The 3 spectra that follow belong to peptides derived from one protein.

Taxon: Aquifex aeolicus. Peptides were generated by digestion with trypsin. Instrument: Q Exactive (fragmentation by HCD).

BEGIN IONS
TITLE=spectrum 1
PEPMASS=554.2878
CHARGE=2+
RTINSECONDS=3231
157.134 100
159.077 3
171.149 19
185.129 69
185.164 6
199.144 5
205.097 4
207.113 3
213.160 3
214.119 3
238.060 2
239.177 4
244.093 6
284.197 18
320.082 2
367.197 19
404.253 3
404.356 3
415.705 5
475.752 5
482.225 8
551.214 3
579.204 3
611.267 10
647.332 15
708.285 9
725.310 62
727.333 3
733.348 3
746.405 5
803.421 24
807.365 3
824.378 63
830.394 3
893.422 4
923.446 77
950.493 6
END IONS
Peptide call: AIVVNEDGYK
Certainty: 0.99
Marked peaks:
| m/z | ion |
|---|---|
| 157.134 | a(2) |
| 171.149 | VV-CO internal |
| 185.129 | b(2) |
| 185.164 | IV-CO internal |
| 199.144 | VV internal |
| 213.160 | IV internal |
| 214.119 | VN internal |
| 244.093 | NE internal |
| 284.197 | b(3) |
| 367.197 | y(3) |
| 482.225 | y(4) |
| 611.267 | y(5) |
| 708.285 | y(6)-NH3 |
| 725.310 | y(6) |
| 824.378 | y(7) |
| 923.446 | y(8) |

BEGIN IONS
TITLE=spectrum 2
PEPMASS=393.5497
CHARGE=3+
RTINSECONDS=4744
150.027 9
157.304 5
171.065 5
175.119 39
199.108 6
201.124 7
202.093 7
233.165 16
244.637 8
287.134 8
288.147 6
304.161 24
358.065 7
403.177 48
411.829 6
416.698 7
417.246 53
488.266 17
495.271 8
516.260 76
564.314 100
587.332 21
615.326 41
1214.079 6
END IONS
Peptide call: MRDIVFIER
Certainty: 0.99
Marked peaks:
| m/z | ion |
|---|---|
| 175.119 | y(1) |
| 202.093 | b(3)++ |
| 287.134 | y(2)-NH3 |
| 288.147 | b(2) |
| 304.161 | y(2) |
| 403.177 | b(3) |
| 417.246 | y(3) |
| 488.266 | a(4) |
| 516.260 | b(4) |
| 564.314 | y(4) |
| 587.332 | a(5) |
| 615.326 | b(5) |

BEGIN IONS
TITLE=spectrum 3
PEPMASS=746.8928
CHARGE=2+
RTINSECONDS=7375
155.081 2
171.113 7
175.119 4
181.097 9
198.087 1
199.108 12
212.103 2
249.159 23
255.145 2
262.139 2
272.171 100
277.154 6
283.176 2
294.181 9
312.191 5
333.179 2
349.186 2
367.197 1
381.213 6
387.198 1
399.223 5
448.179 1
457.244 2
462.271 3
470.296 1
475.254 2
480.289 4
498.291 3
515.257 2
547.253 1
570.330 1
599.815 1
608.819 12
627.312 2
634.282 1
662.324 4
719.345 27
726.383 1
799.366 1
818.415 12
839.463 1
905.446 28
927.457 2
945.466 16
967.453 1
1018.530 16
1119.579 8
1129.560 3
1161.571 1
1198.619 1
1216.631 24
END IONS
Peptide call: YLPTLSVGFQDPR
Certainty: 0.99
Marked peaks:
| m/z | ion |
|---|---|
| 171.113 | PT-CO internal |
| 175.119 | y(1) |
| 181.097 | PT-H2O internal |
| 199.108 | PT internal |
| 249.159 | a(2) |
| 255.145 | y(2)-NH3 |
| 272.171 | y(2) |
| 277.154 | b(2) |
| 294.181 | LPT-H2O internal |
| 312.191 | LPT internal |
| 387.198 | y(3) |
| 399.223 | PTLS internal |
| 448.179 | GFQD internal |
| 457.244 | b(4)-H2O |
| 475.254 | b(4) |
| 498.291 | PTLSV internal |
| 515.257 | y(4) |
| 570.330 | b(5)-H2O |
| 599.815 | y(11)-H2O++ |
| 608.819 | y(11)++ |
| 662.324 | y(5) |
| 719.345 | y(6) |
| 818.415 | y(7) |
| 905.446 | y(8) |
| 1018.530 | y(9) |
| 1119.579 | y(10) |
| 1198.619 | y(11)-H2O |
| 1216.631 | y(11) |

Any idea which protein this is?
Polyamine aminopropyltransferase 1 (speE1, O66473).

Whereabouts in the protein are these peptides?
MRDIVFIER (1-9), YLPTLSVGFQDPR (120-132), AIVVNEDGYK (133-142).

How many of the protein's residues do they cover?
The coverage comes to 32 of 280 residues, or 11%.